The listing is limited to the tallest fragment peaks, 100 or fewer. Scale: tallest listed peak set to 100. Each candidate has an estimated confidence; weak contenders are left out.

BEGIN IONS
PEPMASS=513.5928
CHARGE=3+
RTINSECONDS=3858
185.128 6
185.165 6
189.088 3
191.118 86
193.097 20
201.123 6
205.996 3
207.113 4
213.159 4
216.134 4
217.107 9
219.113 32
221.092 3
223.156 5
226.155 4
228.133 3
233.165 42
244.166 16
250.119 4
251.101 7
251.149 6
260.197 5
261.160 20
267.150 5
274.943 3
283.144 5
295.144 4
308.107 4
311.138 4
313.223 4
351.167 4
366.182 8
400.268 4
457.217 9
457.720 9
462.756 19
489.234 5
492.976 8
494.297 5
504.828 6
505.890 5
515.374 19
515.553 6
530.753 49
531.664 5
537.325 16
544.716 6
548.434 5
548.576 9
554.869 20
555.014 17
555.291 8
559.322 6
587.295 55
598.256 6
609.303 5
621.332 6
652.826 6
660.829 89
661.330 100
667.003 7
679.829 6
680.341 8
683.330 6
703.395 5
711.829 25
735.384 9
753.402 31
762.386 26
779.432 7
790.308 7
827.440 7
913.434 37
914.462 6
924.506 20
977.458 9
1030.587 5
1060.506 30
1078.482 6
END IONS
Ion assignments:
244.166: y2 +PK
400.268: y3 +R
537.325: y4 +H
753.402: y6 +SE
913.434: y7 +C(cam)
457.217: y7++
1060.506: y8 +F
530.753: y8++
587.295: y9++ +L
660.829: y10++ +F
219.113: b2 +AF
366.182: b3 +F
226.155: y2-H2O
735.384: y6-H2O
191.118: a2
233.165: int(FL-CO)
261.160: int(FL)
267.150: int(FF-CO)
295.144: int(FF)
308.107: int(FC(cam))
457.720: y7++ isotope
661.330: y10++ isotope
Sequence: AFFLFC(cam)SEHRPK, very high, 99%
Mods: carbamidomethylation on C6
Theoretical neutral mass: 1537.7500 Da
Explained intensity: 60%
Backbone bonds with an ion: 8 of 11
Protein match: High mobility group protein B2 (HMGB2, P26583)
Residues: 101-112
Precursor neutral mass: 1537.757 Da
Order taken from the database: A1-F2, S7-E8, P11-K12

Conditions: Organism(s): Homo sapiens. Recorded for this sample: strain: U87 glioma cell line; genotype: wild type (parental, without EGFRvIII); treatment: erlotinib; extract: phosphotyrosine immunoprecipitation. How were the ions fragmented? By HCD.